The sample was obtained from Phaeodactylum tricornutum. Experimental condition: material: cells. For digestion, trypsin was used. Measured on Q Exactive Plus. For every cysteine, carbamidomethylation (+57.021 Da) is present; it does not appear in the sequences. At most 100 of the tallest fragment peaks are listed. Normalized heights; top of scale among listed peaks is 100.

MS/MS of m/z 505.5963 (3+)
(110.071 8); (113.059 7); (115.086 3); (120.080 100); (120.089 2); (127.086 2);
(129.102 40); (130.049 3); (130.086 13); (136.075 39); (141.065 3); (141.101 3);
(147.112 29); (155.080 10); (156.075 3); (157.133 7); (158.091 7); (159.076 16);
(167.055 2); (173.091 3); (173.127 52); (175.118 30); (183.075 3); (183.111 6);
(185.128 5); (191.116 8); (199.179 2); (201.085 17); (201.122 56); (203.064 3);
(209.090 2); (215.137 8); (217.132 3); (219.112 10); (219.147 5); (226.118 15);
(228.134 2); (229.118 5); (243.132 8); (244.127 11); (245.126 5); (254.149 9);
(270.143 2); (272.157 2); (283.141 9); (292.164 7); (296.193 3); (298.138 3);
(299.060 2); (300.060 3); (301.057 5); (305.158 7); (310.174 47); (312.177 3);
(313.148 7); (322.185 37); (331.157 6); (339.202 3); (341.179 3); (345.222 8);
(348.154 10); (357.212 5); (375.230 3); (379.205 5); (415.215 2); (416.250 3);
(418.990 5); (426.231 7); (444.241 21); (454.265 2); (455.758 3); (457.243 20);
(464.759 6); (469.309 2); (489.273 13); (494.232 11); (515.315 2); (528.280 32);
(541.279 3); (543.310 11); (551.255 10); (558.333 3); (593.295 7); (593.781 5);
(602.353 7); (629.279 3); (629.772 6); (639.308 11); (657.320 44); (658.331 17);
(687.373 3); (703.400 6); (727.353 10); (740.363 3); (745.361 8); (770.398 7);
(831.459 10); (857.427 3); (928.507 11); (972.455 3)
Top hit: DKSLVDSLEAFYK, high, 99%
Modified residues: none
Theoretical neutral mass: 1513.7664 Da
Precursor error: +0.4 ppm
Backbone bonds with an ion: 11 of 12
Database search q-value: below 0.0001
Source protein: Uncharacterized protein (PHATRDRAFT_49053, B7G9C2)
Measured neutral mass: 1513.767 Da
Stretches of unproven order: D1-K2
Fragment matches: 120.080 imm F | 129.102 y1-H2O | 130.086 y1-NH3 | 136.075 imm Y | 147.112 y1 | 173.091 internal-EA-CO | 173.127 internal-SL-CO | 183.075 internal-EA-H2O | 183.111 internal-SL-H2O | 191.116 internal-AF-CO | 201.085 internal-EA | 201.122 internal-SL | 203.064 internal-DS | 215.137 internal-LE-CO | 219.112 internal-AF | 226.118 b2-H2O | 243.132 internal-LE | 244.127 b2 | 272.157 b5++ | 292.164 y2-H2O | 310.174 y2 | 313.148 b3-H2O | 331.157 b3 | 348.154 internal-EAF | 415.215 internal-SLVD | 416.250 a4 | 426.231 b4-H2O | 444.241 b4 | 457.243 y3 | 515.315 a5 | 528.280 y4 | 543.310 b5 | 639.308 y5-H2O | 657.320 y5 | 658.331 b6 | 727.353 b7-H2O | 745.361 b7 | 770.398 y6 | 857.427 y7 | 972.455 y8